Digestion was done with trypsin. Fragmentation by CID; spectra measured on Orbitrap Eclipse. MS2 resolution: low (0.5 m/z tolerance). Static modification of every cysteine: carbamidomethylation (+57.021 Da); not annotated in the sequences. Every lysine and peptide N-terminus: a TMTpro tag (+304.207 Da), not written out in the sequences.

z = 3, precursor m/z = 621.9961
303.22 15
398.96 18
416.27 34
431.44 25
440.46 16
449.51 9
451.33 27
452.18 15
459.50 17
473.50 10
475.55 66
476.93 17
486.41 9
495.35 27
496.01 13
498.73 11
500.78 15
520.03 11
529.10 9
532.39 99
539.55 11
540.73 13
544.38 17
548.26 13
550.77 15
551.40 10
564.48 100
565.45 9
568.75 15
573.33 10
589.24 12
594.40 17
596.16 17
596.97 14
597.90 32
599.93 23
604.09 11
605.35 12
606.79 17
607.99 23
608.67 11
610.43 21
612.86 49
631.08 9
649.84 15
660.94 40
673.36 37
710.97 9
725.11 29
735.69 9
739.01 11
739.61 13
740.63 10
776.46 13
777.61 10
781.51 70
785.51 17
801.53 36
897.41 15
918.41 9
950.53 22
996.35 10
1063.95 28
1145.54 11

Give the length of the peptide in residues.
13 residues long.

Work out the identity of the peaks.
y2 303.22 | y3 416.27 | y4 544.38 | y5 673.36 | y6 801.53 | y10 2+ 608.67 | b6 950.53 | b6 2+ 475.55 | b7 2+ 532.39 | b9 2+ 660.94 | b10 2+ 725.11 | b11 2+ 781.51

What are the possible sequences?
SQETEALQEQLQR (99%)

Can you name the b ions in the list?
b6, b7, b9, b10 and b11.

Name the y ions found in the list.
y2, y3, y4, y5, y6 and y10.

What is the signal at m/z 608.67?
The peak at m/z 608.67 is the ion y10 2+, which here means the last 10 residues (TEALQEQLQR), charge 2+.